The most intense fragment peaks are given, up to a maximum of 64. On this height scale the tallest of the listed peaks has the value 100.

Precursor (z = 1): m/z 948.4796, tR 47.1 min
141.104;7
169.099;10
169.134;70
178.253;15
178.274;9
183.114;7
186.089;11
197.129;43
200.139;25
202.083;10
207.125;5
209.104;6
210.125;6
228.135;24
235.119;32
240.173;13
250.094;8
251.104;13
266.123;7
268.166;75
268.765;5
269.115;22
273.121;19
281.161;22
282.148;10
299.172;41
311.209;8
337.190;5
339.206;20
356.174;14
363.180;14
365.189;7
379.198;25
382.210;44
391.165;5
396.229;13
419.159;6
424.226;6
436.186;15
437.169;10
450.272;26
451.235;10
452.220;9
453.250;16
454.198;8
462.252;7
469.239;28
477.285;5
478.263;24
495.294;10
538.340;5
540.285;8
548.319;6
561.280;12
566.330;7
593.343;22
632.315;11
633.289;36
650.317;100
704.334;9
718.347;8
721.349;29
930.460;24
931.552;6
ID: QVAPVANSY
Certainty: very strong
Runners-up: none close
Mods: none; Elemental formula: C42H65N11O14; Theoretical neutral mass: 947.4712 Da; Precursor mass error: +1.1 ppm; Explained intensity: 57%; Backbone bonds with an ion: 6 of 8; Protein match: Protein C-ets-2 (ETS2, P15036); Position in protein: 11-19; Species: Homo sapiens; Measured neutral mass: 947.472 Da; Stretches of unproven order: Q1-V2, S8-Y9
Explained peaks: 650.317 y6+; 268.166 int VAP; 382.210 int PVAN; 299.172 b3+; 633.289 y6-NH3+; 721.349 y7+; 469.239 int PVANS; 379.198 b4-NH3+; 200.139 a2+; 478.263 b5-NH3+; 228.135 b2+; 930.460 parent-H2O+; 269.115 y2+; 339.206 int APVA; 273.121 int ANS; 436.186 y4-H2O+; 251.104 y2-H2O+; 396.229 b4+; 632.315 y6-H2O+; 437.169 y4-NH3+; 495.294 b5+; 704.334 y7-NH3+; 454.198 y4+; 566.330 b6+; 548.319 b6-H2O+; 477.285 b5-H2O+; 538.340 a6+

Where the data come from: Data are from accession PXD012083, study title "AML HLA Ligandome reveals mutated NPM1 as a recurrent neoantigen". Sample: Homo sapiens. The sample: clinical group: acute myeloid leukemia; extract: HLA-bound peptides (immunoprecipitation). Which protease was used? None; the peptides were measured undigested. Ion dissociation was performed by HCD.